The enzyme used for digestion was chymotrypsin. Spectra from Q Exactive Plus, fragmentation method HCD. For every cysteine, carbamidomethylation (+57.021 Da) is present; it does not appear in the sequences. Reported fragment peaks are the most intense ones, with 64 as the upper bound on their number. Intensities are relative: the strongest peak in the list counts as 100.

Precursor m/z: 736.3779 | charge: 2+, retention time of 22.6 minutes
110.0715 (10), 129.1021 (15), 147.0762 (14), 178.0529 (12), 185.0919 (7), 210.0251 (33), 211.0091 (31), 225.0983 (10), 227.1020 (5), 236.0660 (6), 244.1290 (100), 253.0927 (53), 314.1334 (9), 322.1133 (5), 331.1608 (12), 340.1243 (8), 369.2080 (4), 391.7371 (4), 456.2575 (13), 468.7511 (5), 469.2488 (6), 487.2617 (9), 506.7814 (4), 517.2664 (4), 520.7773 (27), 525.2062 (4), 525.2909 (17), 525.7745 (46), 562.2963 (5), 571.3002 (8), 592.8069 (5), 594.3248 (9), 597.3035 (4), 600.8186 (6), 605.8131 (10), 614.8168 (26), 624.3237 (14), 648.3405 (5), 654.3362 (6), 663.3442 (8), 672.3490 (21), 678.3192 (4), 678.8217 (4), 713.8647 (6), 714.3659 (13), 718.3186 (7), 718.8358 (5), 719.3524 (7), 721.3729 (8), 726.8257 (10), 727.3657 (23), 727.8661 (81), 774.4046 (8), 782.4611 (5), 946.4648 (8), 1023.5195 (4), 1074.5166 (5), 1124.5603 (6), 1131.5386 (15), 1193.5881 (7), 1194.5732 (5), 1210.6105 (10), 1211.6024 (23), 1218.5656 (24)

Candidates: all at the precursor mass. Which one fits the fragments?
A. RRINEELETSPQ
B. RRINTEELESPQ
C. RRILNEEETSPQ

Chosen: C (RRILNEEETSPQ).

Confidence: very high
Assigned peaks:
147.0762  y1
185.0919  internal SP
227.1020  y2-NH3
244.1290  y2
314.1334  y3-NH3
331.1608  y3
391.7371  b6^2
456.2575  b7^2
520.7773  b8^2
562.2963  b9-H2O^2
571.3002  b9^2
605.8131  b10-H2O^2
614.8168  b10^2
654.3362  b11-H2O^2
663.3442  b11^2
727.3657  prec-H2O^2
727.8661  prec-NH3^2
782.4611  b6
1023.5195  b8-NH3
1124.5603  b9-NH3
1210.6105  b10-H2O
1211.6024  b10-NH3